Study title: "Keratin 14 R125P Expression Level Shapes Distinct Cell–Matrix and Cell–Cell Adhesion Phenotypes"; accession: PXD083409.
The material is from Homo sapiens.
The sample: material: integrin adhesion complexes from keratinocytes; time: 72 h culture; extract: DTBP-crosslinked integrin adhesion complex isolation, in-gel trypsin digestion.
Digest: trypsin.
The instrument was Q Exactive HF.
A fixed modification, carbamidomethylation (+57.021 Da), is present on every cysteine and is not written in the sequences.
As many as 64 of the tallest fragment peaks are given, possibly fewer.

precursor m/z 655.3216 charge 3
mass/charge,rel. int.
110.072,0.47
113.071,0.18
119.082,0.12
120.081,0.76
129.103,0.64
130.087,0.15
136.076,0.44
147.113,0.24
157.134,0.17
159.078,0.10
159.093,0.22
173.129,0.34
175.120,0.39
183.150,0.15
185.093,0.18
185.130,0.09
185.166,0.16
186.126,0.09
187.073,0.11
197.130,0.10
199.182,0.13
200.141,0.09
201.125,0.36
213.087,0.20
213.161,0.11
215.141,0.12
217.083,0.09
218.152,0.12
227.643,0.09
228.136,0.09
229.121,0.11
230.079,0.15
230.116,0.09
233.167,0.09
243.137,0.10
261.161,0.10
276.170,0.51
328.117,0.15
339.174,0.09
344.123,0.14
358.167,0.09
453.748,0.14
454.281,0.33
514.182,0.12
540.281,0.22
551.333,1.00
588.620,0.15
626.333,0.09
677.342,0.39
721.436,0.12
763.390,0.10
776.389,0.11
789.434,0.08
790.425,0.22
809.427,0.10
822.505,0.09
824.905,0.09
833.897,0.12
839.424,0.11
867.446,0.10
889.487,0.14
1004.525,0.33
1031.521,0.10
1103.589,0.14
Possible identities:
#1 LSPDDADFVDVLHTYTR - very high
Modified residues: none; Calculated mass: 1962.9323 Da; Precursor mass error: +5.4 ppm; Bonds covered: 11 of 16; Protein's organism: Homo sapiens; Observed mass: 1962.943 Da
Ions assigned: 110.072 immonium H | 120.081 immonium F | 136.076 immonium Y | 159.078 internal DA-CO | 173.129 a2 | 175.120 y1 | 185.093 internal SP | 185.166 internal VL-CO | 187.073 internal DA | 201.125 b2 | 213.087 internal PD | 213.161 internal VL | 276.170 y2 | 328.117 internal PDD | 339.174 y5^2 | 514.182 internal PDDAD | 540.281 y4 | 588.620 y15^3 | 677.342 y5 | 776.389 y13^2 | 790.425 y6 | 833.897 y14^2 | 889.487 y7 | 1004.525 y8 | 1103.589 y9